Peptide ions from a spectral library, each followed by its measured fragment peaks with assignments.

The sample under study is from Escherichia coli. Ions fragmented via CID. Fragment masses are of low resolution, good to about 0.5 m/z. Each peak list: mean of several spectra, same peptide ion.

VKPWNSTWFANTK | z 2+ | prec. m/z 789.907
284.10|37 362.30|20(y_3) 398.10|31
433.20|32(y_4) 440.20|13 559.70|12
580.40|56(y_5) 581.40|13(y_5 iso1) 601.50|12
608.30|11 658.40|41 659.00|24
667.60|133 668.50|39 672.40|23
673.20|13 676.50|999(y_11²⁺) 677.50|72
689.30|51 690.40|21 732.20|14
737.50|11 740.50|81(y_12²⁺) 744.30|18
745.40|12 746.20|18 753.40|12
754.40|21 755.40|13 760.50|21
761.50|34 762.30|15 763.50|16
766.30|65(y_6) 767.40|32(y_6 iso1) 768.40|17
771.30|139 772.30|112 773.30|35
774.30|15 775.40|14 777.20|16
778.40|12 780.80|17 867.40|36(y_7)
868.40|15(y_7 iso1) 919.30|12 931.70|12
954.40|72(y_8) 955.40|27(y_8 iso1) 999.40|19(b_8)
1068.40|141(y_9) 1069.40|62(y_9 iso1) 1070.60|18
1146.50|20(b_9) 1217.50|20(b_10) 1254.50|29(y_10)
1255.50|17(y_10 iso1) 1331.60|12(b_11) 1333.50|26(y_11-H2O)
1334.50|37(y_11-NH3) 1335.60|16(y_11-NH3 iso1) 1351.50|592(y_11)
1352.50|318(y_11 iso1)
How sure: 99%

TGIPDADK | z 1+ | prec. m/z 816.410
262.30|12 284.20|40 315.20|14
333.20|146(y_3) 334.30|13 381.30|22
399.20|338 400.20|34 417.20|72
424.30|10 438.30|16 442.30|11
448.30|20 466.20|37(b_5-H2O) 509.30|31
512.30|11 516.50|13 527.30|234(y_5-H2O or a_6)
528.30|36 537.30|36(b_6-H2O) 545.30|999(y_5)
546.30|142(y_5 iso1) 555.20|66 556.20|14
557.30|10 640.30|13 642.40|18
652.30|41(b_7-H2O) 658.30|58(y_6) 659.40|11(y_6 iso1)
670.30|107(b_7) 671.30|17(b_7 iso1) 688.30|24
715.40|12 772.40|64 773.40|14
780.30|15 797.70|32 798.40|151(p-H2O)
799.40|53
How sure: 99%

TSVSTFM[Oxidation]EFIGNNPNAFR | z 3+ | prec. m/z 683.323
270.10|107 302.80|276 322.20|139(y_2)
428.30|157 437.00|215 445.70|107
463.30|230 477.30|107 501.80|140(y_9²⁺)
506.10|172 562.50|437 569.30|122
574.80|250 600.30|116 604.10|999(y_5)
605.30|316 615.10|744 619.70|107
631.10|145 644.00|133 656.60|264
657.40|119 660.00|102 662.10|224
665.70|453(b_12²⁺) 666.40|200 668.40|229
671.70|461 673.00|110 714.40|182
718.00|177(y_6) 723.00|373(b_13²⁺) 724.10|375
760.80|142 778.80|108 786.80|313(y_13²⁺)
832.40|136(y_7) 833.70|139 855.10|98
863.60|134 872.50|570 881.20|439(y_15²⁺ or b_8-H2O)
889.30|522(y_8) 890.10|93 890.70|90
899.30|171(b_8) 902.80|198 903.60|119
919.70|154 922.00|423 923.00|209
925.40|325 926.30|119 930.40|163(y_16²⁺)
937.90|110 1002.80|87 1010.10|116
1028.30|102(b_9-H2O) 1046.20|238(b_9) 1047.40|128
1123.30|240 1124.50|142 1141.70|116
1158.40|145
How sure: 99%

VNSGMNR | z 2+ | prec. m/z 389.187
197.10|23(b_2-NH3) 214.10|100(b_2) 289.30|25(y_2)
301.30|30(b_3) 330.80|16 339.80|13
341.10|11 353.30|12 354.30|16
357.90|10 371.50|120 372.20|38
380.10|999(p-H2O²⁺) 381.30|357 420.30|21(y_3)
477.20|63(y_4) 478.10|10(y_4 iso1) 546.30|25(y_5-H2O)
547.20|11 564.20|363(y_5) 565.30|59(y_5 iso1)
590.30|11 660.50|14 661.20|22(y_6-NH3)
678.50|34(y_6)
How sure: 99%

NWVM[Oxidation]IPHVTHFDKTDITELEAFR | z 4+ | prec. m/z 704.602
273.20|32(a_2) 283.10|16 284.10|18
301.10|37(b_2) 393.30|13 400.20|21(b_3)
522.30|25(y_4) 629.80|11 635.40|25(y_5)
645.40|10 646.50|11 660.20|11
661.30|12 662.20|19 663.00|13
667.20|13 672.20|20 673.50|12
676.50|59 678.90|42 680.00|15
680.80|11 684.70|23 685.50|20
686.50|12 687.30|23(y_17³⁺) 688.90|19
689.70|31 690.70|17 692.10|32
719.80|49 720.50|10 757.30|33(b_6)
757.90|16 764.40|17 765.60|14
785.10|16 800.40|14 801.20|11
806.30|225(y_20³⁺) 807.10|99 818.10|33
818.90|15 825.90|14 827.20|13
833.60|34 834.20|21 839.60|999
842.90|14 861.70|24 862.40|12
865.50|33(y_7) 866.50|17(y_7 iso1) 901.60|14
904.90|156 912.20|11 978.50|10
1078.90|38(y_18²⁺) 1079.80|20 1291.90|11
How sure: 99%